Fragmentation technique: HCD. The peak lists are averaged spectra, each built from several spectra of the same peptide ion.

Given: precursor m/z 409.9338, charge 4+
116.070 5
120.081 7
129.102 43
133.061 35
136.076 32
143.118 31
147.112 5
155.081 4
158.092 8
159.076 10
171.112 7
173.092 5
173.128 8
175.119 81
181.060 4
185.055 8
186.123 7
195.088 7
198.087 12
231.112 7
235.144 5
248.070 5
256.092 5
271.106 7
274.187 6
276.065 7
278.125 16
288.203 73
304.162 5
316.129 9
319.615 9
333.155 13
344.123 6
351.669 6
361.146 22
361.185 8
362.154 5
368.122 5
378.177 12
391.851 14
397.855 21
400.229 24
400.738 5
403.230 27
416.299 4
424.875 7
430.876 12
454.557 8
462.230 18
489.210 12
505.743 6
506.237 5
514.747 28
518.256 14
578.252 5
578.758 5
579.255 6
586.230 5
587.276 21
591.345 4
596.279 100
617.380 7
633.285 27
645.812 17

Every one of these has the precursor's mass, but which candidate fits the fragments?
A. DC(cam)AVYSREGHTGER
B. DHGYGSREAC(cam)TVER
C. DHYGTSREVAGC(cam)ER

Option: A; peptide: DC(cam)AVYSREGHTGER. Matched b and y ions: 11 for A, 4 for B and 6 for C.

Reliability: very strong
Interpreted peaks:
ion	m/z
Imm-Y	136.076
internal AV-CO	143.118
y_1-NH3	158.092
internal TG	159.076
internal AV	171.112
y_1	175.119
internal GH	195.088
a_2	248.070
b_2	276.065
y_2	304.162
y_3	361.185
y_10^3+	397.855
y_11^3+	430.876
y_12^3+	454.557
y_4	462.230
y_9-H2O^2+	505.743
y_9-NH3^2+	506.237
y_9^2+	514.747
y_10-H2O^2+	587.276
y_10^2+	596.279
y_11^2+	645.812